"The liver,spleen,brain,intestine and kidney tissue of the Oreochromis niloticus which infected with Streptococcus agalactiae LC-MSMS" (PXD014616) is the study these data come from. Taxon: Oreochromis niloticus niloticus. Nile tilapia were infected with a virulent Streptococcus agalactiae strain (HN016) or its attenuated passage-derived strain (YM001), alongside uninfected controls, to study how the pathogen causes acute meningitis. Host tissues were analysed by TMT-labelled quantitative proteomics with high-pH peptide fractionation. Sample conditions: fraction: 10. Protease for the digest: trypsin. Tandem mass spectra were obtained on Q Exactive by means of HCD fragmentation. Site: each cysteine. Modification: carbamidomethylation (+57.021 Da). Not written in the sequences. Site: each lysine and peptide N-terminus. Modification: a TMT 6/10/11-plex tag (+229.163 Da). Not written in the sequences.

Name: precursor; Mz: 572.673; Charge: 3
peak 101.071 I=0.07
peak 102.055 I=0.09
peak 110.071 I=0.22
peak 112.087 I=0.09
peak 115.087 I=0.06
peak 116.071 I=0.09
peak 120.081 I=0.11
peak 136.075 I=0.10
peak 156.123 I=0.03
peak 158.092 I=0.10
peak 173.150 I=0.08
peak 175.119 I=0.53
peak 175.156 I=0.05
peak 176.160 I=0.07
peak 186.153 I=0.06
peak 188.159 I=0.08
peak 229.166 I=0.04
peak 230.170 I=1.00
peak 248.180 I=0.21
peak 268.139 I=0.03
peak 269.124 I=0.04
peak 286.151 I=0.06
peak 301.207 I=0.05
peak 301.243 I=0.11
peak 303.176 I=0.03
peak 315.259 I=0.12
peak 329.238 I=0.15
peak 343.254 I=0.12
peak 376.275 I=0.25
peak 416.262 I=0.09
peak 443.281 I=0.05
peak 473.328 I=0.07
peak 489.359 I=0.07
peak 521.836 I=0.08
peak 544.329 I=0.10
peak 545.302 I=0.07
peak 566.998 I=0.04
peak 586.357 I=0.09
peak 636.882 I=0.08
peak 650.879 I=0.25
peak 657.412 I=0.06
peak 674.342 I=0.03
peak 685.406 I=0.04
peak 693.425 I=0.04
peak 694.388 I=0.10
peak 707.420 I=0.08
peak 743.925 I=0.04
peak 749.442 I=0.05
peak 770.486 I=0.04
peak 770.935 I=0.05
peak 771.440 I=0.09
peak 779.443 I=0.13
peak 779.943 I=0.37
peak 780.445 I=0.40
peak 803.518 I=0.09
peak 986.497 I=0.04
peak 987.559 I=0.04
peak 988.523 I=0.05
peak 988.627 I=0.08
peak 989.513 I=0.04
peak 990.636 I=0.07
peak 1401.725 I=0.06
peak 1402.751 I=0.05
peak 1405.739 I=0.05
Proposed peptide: VNELKEELQR
Confidence: 99%
Calculated mass: 1714.9983 Da; Bonds covered: 8 of 9; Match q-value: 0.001; Protein's organism: Oreochromis niloticus
What each peak is:
imm. Q: 101.071
imm. E: 102.055
imm. R-NH3: 112.087
y1-NH3: 158.092
y1: 175.119
whole tag: 230.170
y2-NH3: 286.151
a1: 301.243
y2: 303.176
b1: 329.238
y3: 416.262
b2: 443.281
b5^2: 521.836
a3: 544.329
y4: 545.302
p-NH3^3: 566.998
b6^2: 586.357
b7^2: 650.879
a4: 657.412
y5: 674.342
b4: 685.406
y9^2: 694.388
b8^2: 707.420